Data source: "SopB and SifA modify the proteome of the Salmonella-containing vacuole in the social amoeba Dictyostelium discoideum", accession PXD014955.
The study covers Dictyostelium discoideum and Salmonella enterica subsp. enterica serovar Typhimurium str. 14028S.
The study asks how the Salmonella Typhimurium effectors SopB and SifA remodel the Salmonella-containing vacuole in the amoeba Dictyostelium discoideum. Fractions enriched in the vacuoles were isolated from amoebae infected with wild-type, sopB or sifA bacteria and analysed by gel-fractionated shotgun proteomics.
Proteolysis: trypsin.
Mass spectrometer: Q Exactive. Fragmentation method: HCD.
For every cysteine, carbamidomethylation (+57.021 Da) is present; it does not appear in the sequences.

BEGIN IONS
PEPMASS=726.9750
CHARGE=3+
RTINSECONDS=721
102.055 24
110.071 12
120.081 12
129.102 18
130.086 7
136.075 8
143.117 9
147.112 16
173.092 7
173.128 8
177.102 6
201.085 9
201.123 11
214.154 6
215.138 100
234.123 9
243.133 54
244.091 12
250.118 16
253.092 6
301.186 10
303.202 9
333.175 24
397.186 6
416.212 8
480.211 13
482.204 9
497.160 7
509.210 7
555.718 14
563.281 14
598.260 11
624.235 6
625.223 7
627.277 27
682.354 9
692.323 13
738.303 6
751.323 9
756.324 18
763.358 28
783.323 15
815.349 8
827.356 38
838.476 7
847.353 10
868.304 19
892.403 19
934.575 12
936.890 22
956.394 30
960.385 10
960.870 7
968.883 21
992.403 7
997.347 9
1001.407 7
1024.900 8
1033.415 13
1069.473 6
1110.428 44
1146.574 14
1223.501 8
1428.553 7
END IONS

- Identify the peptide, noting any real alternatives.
  LENEGAHDEDIEAEFM[Oxidation]GEK - 0.99

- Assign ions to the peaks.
  102.055 imm E, 110.071 imm H, 120.081 imm F, 129.102 y1-H2O, 130.086 y1-NH3, 147.112 y1, 173.092 int EA-CO, 201.085 int EA, 215.138 a2, 243.133 b2, 244.091 int EN, 253.092 int HD, 333.175 y3, 416.212 y4-CH4SO, 480.211 y4, 497.160 int HDED, 555.718 b10++, 563.281 y5-CH4SO, 627.277 y5, 692.323 y6-CH4SO, 738.303 y6-H2O, 751.323 b7, 756.324 y6, 763.358 y7-CH4SO, 783.323 y13++, 815.349 y15-CH4SO++, 827.356 y7, 847.353 y15++, 892.403 y8-CH4SO, 936.890 y17-CH4SO++, 956.394 y8, 960.385 y17-NH3++, 968.883 y17++, 1001.407 y18-CH4SO++, 1024.900 y18-NH3++, 1033.415 y18++, 1069.473 y9, 1110.428 b10, 1223.501 b11

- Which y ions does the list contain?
  y1, y3, y4, y5, y6, y7, y8, y9, y13, y15, y17 and y18.